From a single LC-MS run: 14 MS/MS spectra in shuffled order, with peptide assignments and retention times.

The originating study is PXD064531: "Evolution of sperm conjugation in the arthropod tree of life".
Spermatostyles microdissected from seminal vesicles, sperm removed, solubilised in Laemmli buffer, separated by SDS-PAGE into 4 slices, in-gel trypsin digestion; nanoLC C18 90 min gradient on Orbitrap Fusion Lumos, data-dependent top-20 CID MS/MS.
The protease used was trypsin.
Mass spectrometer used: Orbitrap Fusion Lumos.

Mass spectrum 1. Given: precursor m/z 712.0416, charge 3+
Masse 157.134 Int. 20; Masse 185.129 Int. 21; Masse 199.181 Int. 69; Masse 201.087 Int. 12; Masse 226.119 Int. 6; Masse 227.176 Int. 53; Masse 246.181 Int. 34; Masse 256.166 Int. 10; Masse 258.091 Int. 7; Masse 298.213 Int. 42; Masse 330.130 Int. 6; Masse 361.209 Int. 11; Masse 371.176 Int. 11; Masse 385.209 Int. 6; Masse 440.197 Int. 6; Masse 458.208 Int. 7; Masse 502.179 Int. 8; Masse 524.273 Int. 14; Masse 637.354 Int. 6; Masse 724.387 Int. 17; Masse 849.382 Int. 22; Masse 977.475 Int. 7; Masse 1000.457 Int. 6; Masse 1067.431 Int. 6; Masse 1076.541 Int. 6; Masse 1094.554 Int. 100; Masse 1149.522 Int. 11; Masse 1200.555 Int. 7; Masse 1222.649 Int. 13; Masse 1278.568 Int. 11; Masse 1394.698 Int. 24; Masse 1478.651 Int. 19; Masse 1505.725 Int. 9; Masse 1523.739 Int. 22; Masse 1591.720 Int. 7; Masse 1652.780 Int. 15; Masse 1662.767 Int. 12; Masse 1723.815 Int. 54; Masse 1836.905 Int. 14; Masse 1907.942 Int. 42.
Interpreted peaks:
m/z 246.181: y2 +VK
m/z 361.209: y3 +D
m/z 524.273: y4 +Y
m/z 637.354: y5 +L
m/z 724.387: y6 +S
m/z 1094.554: y9 +PC[Carbamidomethyl]I
m/z 1222.649: y10 +K
m/z 1394.698: y12 +GD
m/z 1523.739: y13 +E
m/z 1652.780: y14 +E
m/z 1723.815: y15 +A
m/z 1836.905: y16 +I
m/z 1907.942: y17 +A
m/z 227.176: b2 +II
m/z 298.213: b3 +A
m/z 1076.541: y9-H2O
m/z 1505.725: y13-H2O
m/z 199.181: a2
m/z 157.134: int IA-CO
m/z 185.129: int IA
m/z 201.087: int AE
m/z 256.166: int AIA
m/z 258.091: int PC[Carbamidomethyl]
m/z 330.130: int AEE
m/z 371.176: int PC[Carbamidomethyl]I
m/z 385.209: int AIAE
m/z 458.208: int PC[Carbamidomethyl]IS
Call: IIAIAEEGDKPC[Carbamidomethyl]ISLYDVK (0.99)
Retention time: 81.7 min

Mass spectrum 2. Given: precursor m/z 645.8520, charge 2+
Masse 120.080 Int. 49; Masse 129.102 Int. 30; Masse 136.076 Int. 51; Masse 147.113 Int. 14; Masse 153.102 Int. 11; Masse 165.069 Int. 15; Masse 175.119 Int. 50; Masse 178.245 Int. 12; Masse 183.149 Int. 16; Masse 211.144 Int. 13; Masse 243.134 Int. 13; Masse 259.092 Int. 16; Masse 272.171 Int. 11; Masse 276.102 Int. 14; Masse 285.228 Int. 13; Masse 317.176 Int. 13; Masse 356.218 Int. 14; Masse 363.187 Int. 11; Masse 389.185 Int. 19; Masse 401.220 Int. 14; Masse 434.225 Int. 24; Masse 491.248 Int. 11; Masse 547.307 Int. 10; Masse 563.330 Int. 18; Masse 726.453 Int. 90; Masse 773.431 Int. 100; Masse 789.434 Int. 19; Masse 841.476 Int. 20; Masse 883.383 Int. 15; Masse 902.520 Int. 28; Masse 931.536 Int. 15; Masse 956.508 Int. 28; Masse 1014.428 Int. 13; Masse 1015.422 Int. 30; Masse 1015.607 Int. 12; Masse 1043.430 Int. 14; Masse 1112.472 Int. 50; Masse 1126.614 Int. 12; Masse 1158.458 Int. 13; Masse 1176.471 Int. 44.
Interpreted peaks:
m/z 147.113: y1 +K
m/z 363.187: y3 +TD
m/z 434.225: y4 +A
m/z 547.307: y5 +I
m/z 789.434: y7 +EI
m/z 902.520: y8 +L
m/z 1015.607: y9 +L
m/z 276.102: b2 +M[Oxidation]Q
m/z 389.185: b3 +L
m/z 129.102: y1-H2O
m/z 563.330: y10-H2O 2+
Call: M[Oxidation]QLLEIIATDK (0.99)
Retention time: 81.6 min

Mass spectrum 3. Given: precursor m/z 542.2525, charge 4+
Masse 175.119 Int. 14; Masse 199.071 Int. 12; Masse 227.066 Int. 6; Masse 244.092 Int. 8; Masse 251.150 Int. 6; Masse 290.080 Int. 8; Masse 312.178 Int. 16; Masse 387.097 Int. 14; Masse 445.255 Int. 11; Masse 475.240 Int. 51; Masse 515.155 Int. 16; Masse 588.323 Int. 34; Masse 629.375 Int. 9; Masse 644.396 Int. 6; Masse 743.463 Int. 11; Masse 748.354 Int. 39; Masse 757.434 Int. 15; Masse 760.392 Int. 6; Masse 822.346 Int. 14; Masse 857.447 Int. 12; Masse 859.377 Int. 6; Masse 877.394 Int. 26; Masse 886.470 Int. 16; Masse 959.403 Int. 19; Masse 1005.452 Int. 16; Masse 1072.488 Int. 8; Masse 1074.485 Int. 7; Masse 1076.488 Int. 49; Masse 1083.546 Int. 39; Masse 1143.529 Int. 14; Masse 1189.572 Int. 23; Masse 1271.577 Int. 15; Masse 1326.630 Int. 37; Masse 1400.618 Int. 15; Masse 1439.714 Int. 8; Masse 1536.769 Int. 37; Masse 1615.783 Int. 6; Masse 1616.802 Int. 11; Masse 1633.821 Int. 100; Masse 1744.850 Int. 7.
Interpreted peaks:
m/z 175.119: y1 +R
m/z 312.178: y2 +H
m/z 475.240: y3 +Y
m/z 588.323: y4 +L
m/z 748.354: y5 +C[Carbamidomethyl]
m/z 877.394: y6 +E
m/z 1005.452: y7 +Q
m/z 1076.488: y8 +A
m/z 1189.572: y9 +I
m/z 1326.630: y10 +H
m/z 1439.714: y11 +L
m/z 1536.769: y12 +P
m/z 1633.821: y13 +P
m/z 244.092: b2 +QD
m/z 859.377: y6-H2O
m/z 1616.802: y13-NH3
m/z 1744.850: y14-H2O
m/z 227.066: b2-NH3
m/z 387.097: b3-NH3
m/z 515.155: b4-H2O
m/z 822.346: b7-H2O
m/z 959.403: b8-H2O
m/z 1072.488: b9-H2O
m/z 1143.529: b10-H2O
m/z 1271.577: b11-H2O
m/z 1400.618: b12-H2O
m/z 251.150: int LH
m/z 290.080: int C[Carbamidomethyl]E
m/z 445.255: int PPLH
m/z 629.375: int PPLHIA
Call: QDC[Carbamidomethyl]EPPLHIAQEC[Carbamidomethyl]LYHR (0.99)
Retention time: 64.9 min

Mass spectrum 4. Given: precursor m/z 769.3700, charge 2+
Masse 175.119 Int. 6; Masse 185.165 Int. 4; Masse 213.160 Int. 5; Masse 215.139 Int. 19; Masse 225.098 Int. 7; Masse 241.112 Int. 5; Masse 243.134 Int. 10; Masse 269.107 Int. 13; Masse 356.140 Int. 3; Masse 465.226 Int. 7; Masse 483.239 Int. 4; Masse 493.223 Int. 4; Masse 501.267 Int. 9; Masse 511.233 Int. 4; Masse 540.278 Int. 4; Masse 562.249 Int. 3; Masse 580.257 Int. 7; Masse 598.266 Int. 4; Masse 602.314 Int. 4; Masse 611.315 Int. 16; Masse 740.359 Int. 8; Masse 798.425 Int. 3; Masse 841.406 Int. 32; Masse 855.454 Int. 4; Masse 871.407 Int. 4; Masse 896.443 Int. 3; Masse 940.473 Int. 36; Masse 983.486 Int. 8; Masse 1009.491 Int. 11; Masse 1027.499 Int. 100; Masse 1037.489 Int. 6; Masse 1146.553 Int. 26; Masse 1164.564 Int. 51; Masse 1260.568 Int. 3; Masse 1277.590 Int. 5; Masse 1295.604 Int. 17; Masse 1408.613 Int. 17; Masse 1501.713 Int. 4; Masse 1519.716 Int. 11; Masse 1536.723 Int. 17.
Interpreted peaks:
m/z 175.119: y1 +R
m/z 540.278: y4 +YTT
m/z 611.315: y5 +A
m/z 740.359: y6 +E
m/z 841.406: y7 +T
m/z 940.473: y8 +V
m/z 1027.499: y9 +S
m/z 1164.564: y10 +H
m/z 1295.604: y11 +M
m/z 243.134: b2 +EI
m/z 511.233: b4 +MH
m/z 598.266: b5 +S
m/z 1009.491: y9-H2O
m/z 1146.553: y10-H2O
m/z 1277.590: y11-H2O
m/z 493.223: b4-H2O
m/z 580.257: b5-H2O
m/z 215.139: a2
m/z 483.239: a4
m/z 225.098: int HS
m/z 241.112: int MH-CO
m/z 269.107: int MH
m/z 356.140: int MHS
Call: EIMHSVTEAYTTR (0.99)
Retention time: 54.8 min

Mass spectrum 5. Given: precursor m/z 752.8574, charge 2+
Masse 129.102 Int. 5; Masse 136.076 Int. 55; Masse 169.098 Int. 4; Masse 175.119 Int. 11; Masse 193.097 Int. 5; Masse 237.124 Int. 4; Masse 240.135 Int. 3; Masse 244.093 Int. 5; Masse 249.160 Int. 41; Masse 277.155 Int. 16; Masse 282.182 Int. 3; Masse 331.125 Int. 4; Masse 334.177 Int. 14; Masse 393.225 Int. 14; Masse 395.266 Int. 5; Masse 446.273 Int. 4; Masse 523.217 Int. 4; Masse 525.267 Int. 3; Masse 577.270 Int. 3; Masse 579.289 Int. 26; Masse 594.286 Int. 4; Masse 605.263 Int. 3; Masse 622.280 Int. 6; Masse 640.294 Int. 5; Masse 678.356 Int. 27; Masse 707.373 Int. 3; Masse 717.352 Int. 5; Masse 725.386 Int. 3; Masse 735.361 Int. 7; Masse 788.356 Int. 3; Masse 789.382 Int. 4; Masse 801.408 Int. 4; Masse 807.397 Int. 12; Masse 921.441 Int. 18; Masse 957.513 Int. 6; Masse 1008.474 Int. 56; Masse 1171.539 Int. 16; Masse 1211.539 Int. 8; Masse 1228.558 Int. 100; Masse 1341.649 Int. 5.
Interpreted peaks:
m/z 175.119: y1 +R
m/z 393.225: y3 +AF
m/z 579.289: y5 +GE
m/z 678.356: y6 +V
m/z 807.397: y7 +E
m/z 921.441: y8 +N
m/z 1008.474: y9 +S
m/z 1171.539: y10 +Y
m/z 1228.558: y11 +G
m/z 1341.649: y12 +L
m/z 277.155: b2 +YL
m/z 334.177: b3 +G
m/z 789.382: y7-H2O
m/z 577.270: y10-H2O 2+
m/z 1211.539: y11-NH3
m/z 249.160: a2
m/z 244.093: int NE
m/z 331.125: int SNE
m/z 136.076: imm(Y)
Call: YLGYSNEVGEAFR (0.99)
Retention time: 75.2 min

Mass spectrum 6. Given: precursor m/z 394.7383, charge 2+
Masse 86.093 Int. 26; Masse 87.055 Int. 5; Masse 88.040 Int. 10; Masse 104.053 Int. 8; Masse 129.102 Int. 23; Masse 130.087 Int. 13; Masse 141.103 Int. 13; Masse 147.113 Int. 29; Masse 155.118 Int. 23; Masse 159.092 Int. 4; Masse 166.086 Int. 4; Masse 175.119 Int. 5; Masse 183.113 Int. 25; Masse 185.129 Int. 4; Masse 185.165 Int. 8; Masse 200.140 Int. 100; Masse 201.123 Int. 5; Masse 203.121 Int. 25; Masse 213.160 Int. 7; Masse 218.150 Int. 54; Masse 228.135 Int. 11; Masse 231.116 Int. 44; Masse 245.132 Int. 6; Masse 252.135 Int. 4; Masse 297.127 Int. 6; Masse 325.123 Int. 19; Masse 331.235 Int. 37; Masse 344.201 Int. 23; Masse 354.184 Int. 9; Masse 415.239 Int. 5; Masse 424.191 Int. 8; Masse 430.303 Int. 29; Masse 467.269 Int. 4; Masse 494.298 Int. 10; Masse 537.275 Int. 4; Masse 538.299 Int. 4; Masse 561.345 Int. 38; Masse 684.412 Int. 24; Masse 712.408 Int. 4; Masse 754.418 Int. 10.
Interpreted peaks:
m/z 147.113: y1 +K
m/z 218.150: y2 +A
m/z 331.235: y3 +I
m/z 430.303: y4 +V
m/z 561.345: y5 +M
m/z 228.135: b2 +NI
m/z 129.102: y1-H2O
m/z 130.087: y1-NH3
m/z 201.123: y2-NH3
m/z 87.055: a1
m/z 200.140: a2
m/z 185.129: int IA
m/z 185.165: int VI-CO
m/z 203.121: int MV-CO
m/z 213.160: int VI
m/z 231.116: int MV
m/z 245.132: int IM
m/z 344.201: int IMV
m/z 415.239: int MVIA
m/z 104.053: imm(M)
Call: NIMVIAK (0.99)
Retention time: 53.0 min

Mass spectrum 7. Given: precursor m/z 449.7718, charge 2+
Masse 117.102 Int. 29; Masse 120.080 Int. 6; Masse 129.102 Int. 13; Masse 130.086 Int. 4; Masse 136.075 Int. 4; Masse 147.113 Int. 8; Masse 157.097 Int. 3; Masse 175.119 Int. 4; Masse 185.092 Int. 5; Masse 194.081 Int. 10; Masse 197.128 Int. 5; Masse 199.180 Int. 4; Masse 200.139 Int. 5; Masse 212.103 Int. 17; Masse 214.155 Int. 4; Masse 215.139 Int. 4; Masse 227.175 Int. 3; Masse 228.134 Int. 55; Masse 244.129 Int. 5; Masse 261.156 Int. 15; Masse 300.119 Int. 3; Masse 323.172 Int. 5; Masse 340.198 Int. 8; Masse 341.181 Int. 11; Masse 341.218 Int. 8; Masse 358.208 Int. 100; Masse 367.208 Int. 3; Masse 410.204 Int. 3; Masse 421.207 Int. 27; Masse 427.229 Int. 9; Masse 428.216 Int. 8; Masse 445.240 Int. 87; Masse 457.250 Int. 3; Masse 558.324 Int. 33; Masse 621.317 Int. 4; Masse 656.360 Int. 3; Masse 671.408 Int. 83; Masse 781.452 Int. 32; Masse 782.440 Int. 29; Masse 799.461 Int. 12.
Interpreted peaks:
m/z 147.113: y1 +K
m/z 261.156: y2 +N
m/z 358.208: y3 +P
m/z 445.240: y4 +S
m/z 558.324: y5 +I
m/z 671.408: y6 +L
m/z 799.461: y7 +Q
m/z 228.134: b2 +VQ
m/z 341.218: b3 +L
m/z 129.102: y1-H2O
m/z 130.086: y1-NH3
m/z 244.129: y2-NH3
m/z 340.198: y3-H2O
m/z 341.181: y3-NH3
m/z 427.229: y4-H2O
m/z 428.216: y4-NH3
m/z 781.452: y7-H2O
m/z 782.440: y7-NH3
m/z 200.139: a2
m/z 157.097: int SP-CO
m/z 185.092: int SP
m/z 199.180: int LI-CO
m/z 212.103: int PN
m/z 227.175: int LI
Call: VQLISPNK (0.99)
Retention time: 45.7 min

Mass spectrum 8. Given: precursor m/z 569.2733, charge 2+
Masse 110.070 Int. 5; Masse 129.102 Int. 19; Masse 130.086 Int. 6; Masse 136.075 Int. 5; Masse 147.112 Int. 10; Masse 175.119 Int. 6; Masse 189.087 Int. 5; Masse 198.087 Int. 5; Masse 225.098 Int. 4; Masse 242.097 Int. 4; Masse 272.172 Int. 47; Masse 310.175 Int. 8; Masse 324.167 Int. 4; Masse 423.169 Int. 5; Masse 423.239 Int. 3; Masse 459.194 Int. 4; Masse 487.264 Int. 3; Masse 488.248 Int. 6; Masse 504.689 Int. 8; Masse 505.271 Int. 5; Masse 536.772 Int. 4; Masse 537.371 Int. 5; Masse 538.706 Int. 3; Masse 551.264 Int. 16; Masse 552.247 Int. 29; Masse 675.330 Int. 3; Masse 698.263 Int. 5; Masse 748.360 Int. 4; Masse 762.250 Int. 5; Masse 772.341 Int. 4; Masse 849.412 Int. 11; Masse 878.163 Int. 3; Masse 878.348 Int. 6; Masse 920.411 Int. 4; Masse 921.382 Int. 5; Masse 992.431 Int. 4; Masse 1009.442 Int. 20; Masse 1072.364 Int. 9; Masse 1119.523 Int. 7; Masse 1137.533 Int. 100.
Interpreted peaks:
m/z 147.112: y1 +K
m/z 748.360: y7
m/z 849.412: y8 +T
m/z 1009.442: y9 +C[Carbamidomethyl]
m/z 878.348: b8
m/z 129.102: y1-H2O
m/z 130.086: y1-NH3
m/z 1137.533: p
Call: KC[Carbamidomethyl]TAC[Carbamidomethyl]GEAIK (0.99)
Retention time: 22.4 min

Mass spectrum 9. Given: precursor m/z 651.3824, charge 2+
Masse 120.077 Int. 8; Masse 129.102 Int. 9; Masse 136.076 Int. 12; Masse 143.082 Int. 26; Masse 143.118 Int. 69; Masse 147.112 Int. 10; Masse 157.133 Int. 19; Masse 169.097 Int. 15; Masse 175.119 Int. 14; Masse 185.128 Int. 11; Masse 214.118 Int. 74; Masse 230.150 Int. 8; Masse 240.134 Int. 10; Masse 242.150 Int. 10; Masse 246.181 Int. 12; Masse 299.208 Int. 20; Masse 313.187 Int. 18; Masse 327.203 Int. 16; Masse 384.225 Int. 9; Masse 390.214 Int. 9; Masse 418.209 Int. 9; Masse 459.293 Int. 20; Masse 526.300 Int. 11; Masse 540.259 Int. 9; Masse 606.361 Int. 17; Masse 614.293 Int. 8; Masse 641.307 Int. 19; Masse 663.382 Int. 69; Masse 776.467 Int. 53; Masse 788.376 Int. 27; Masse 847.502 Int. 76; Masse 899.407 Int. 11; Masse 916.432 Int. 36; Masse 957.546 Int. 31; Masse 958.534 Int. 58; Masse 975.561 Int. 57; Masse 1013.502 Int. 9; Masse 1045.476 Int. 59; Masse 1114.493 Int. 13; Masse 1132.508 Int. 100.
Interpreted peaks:
m/z 147.112: y1 +K
m/z 246.181: y2 +V
m/z 459.293: y5 +GGV
m/z 606.361: y6 +F
m/z 663.382: y7 +G
m/z 776.467: y8 +L
m/z 847.502: y9 +A
m/z 975.561: y10 +Q
m/z 143.082: b2 +AA
m/z 214.118: b3 +A
m/z 327.203: b4 +I
m/z 526.300: b6 +QA
m/z 129.102: y1-H2O
m/z 958.534: y10-NH3
m/z 299.208: a4
m/z 157.133: int AI-CO
m/z 185.128: int AI
m/z 242.150: int IQ
m/z 313.187: int AIQ
m/z 384.225: int AAIQ
Call: AAAIQALGFGGVVK (0.99)
Retention time: 81.8 min

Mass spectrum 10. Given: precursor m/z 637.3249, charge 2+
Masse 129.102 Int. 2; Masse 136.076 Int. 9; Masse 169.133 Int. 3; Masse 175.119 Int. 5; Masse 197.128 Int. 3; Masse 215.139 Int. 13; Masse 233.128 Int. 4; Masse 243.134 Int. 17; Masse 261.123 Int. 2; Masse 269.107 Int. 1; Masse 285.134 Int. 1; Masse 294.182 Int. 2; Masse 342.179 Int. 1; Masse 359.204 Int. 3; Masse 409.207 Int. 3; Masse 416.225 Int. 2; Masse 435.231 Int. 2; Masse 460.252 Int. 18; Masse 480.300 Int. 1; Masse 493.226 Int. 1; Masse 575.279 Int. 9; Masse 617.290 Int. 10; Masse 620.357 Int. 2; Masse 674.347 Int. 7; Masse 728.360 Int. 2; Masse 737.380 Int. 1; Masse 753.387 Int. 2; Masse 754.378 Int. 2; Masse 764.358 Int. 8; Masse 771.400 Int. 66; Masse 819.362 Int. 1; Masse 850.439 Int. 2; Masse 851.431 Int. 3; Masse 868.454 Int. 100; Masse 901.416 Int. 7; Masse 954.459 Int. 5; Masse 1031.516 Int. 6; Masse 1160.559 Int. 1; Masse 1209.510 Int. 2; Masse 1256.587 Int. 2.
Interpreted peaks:
m/z 175.119: y1 +R
m/z 359.204: y3 +PS
m/z 460.252: y4 +T
m/z 575.279: y5 +D
m/z 674.347: y6 +V
m/z 771.400: y7 +P
m/z 868.454: y8 +P
m/z 1031.516: y9 +Y
m/z 1160.559: y10 +E
m/z 243.134: b2 +LE
m/z 342.179: y3-NH3
m/z 753.387: y7-H2O
m/z 754.378: y7-NH3
m/z 850.439: y8-H2O
m/z 851.431: y8-NH3
m/z 215.139: a2
m/z 169.133: int PV-CO
m/z 197.128: int PV
m/z 233.128: int YP-CO
m/z 261.123: int YP
m/z 294.182: int PPV
m/z 409.207: int PPVD
m/z 136.076: imm(Y)
Call: LEYPPVDTPSR (0.99)
Retention time: 59.2 min

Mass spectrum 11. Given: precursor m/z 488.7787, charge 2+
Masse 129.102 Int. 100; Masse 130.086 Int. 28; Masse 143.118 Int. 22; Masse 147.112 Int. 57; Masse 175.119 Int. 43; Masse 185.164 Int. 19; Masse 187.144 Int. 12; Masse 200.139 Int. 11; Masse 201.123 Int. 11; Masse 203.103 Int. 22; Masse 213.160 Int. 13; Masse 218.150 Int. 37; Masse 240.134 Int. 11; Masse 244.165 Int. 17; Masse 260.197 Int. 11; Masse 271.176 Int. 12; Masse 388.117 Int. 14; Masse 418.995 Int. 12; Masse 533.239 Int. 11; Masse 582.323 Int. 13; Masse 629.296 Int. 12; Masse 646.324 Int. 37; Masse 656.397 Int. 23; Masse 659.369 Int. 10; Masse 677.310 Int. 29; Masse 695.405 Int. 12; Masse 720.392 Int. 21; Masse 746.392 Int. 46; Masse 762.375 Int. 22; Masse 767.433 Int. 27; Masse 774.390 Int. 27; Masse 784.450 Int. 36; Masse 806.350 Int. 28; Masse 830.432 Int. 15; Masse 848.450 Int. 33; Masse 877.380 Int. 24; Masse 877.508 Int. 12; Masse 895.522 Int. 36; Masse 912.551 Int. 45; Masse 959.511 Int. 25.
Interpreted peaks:
m/z 147.112: y1 +K
m/z 218.150: y2 +A
m/z 720.392: y6
m/z 848.450: y7 +Q
m/z 533.239: b4
m/z 646.324: b5 +L
m/z 830.432: b7 +LA
m/z 129.102: y1-H2O
m/z 130.086: y1-NH3
m/z 200.139: y2-H2O
m/z 201.123: y2-NH3
m/z 656.397: y6-CH4SO
m/z 784.450: y7-CH4SO
m/z 240.134: b2-NH3
m/z 582.323: b5-CH4SO
m/z 629.296: b5-NH3
m/z 695.405: b6-CH4SO
Call: KQEM[Oxidation]LLAK (0.99)
Retention time: 28.1 min

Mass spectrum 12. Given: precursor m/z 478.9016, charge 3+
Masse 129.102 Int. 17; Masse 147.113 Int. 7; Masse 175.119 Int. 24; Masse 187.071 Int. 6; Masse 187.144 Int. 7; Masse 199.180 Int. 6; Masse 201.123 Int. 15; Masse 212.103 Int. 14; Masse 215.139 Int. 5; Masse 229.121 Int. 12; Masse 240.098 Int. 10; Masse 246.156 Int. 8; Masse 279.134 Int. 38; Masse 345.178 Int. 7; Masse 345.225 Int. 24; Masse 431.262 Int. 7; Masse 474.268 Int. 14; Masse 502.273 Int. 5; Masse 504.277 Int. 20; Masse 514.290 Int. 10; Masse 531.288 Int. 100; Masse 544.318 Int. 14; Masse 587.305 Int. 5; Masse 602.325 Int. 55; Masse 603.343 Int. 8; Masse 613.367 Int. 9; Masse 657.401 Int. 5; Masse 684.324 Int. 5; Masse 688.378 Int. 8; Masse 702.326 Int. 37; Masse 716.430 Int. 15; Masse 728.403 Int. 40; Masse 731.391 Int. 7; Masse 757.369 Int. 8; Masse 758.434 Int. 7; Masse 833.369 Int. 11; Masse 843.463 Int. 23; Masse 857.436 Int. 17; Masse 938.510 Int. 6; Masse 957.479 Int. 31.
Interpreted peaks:
m/z 175.119: y1 +R
m/z 246.156: y2 +A
m/z 345.225: y3 +V
m/z 474.268: y4 +E
m/z 531.288: y5 +G
m/z 602.325: y6 +A
m/z 345.178: b3 +SKE
m/z 587.305: b5 +LE
m/z 702.326: b6 +D
m/z 833.369: b7 +M
m/z 229.121: y4-NH3 2+
m/z 684.324: b6-H2O
m/z 187.071: int GE
Call: SKELEDMAGEVAR (0.99)
Retention time: 54.9 min

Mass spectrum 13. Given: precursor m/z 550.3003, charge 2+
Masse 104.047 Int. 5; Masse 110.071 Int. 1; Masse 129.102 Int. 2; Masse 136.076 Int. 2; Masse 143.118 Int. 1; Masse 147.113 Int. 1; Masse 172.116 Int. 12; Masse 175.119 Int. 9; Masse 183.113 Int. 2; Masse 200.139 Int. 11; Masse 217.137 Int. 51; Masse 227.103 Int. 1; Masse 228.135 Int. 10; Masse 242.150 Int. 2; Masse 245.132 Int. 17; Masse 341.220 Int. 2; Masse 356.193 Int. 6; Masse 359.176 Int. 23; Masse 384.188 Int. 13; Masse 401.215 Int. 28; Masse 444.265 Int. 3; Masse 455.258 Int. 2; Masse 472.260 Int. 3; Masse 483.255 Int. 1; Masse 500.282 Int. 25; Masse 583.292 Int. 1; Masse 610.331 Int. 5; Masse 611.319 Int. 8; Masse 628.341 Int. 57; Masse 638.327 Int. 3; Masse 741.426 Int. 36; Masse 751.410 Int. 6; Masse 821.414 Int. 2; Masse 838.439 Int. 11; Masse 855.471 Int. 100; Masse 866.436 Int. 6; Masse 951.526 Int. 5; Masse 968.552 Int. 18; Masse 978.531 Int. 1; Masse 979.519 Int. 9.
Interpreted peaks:
m/z 175.119: y1 +R
m/z 401.215: y3 +PE
m/z 500.282: y4 +V
m/z 628.341: y5 +Q
m/z 741.426: y6 +I
m/z 855.471: y7 +N
m/z 968.552: y8 +L
m/z 245.132: b2 +ML
m/z 359.176: b3 +N
m/z 472.260: b4 +I
m/z 384.188: y3-NH3
m/z 483.255: y4-NH3
m/z 610.331: y5-H2O
m/z 611.319: y5-NH3
m/z 838.439: y7-NH3
m/z 951.526: y8-NH3
m/z 583.292: b5-NH3
m/z 217.137: a2
m/z 444.265: a4
m/z 200.139: int LN-CO
m/z 227.103: int PE
m/z 228.135: int LN
m/z 242.150: int IQ
m/z 341.220: int LNI
m/z 356.193: int NIQ
m/z 455.258: int NIQV
Call: MLNIQVPER (0.99)
Retention time: 67.4 min

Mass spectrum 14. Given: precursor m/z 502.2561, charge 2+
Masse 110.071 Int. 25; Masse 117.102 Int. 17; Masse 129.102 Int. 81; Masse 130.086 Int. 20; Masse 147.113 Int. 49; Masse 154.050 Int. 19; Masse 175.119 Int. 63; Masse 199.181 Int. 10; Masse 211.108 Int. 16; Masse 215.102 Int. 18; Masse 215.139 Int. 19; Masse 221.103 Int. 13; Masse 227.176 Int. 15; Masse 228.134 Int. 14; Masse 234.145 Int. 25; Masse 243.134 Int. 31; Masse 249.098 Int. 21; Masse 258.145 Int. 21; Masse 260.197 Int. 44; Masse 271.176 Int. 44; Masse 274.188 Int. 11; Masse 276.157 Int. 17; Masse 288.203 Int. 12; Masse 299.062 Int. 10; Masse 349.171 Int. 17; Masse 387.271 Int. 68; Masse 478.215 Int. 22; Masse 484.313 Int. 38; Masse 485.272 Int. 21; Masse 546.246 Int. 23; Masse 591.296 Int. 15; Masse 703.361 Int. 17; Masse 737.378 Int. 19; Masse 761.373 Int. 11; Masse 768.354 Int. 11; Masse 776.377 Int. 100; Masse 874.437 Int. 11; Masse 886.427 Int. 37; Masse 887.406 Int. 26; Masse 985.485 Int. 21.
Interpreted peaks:
m/z 147.113: y1 +K
m/z 234.145: y2 +S
m/z 349.171: y3 +D
m/z 478.215: y4 +E
m/z 591.296: y5 +L
m/z 776.377: y8 +GGA
m/z 228.134: b2 +VQ
m/z 129.102: y1-H2O
m/z 130.086: y1-NH3
m/z 886.427: y9-H2O
m/z 887.406: y9-NH3
m/z 211.108: b2-NH3
Call: VQGGALEDSK (0.99)
Retention time: 28.5 min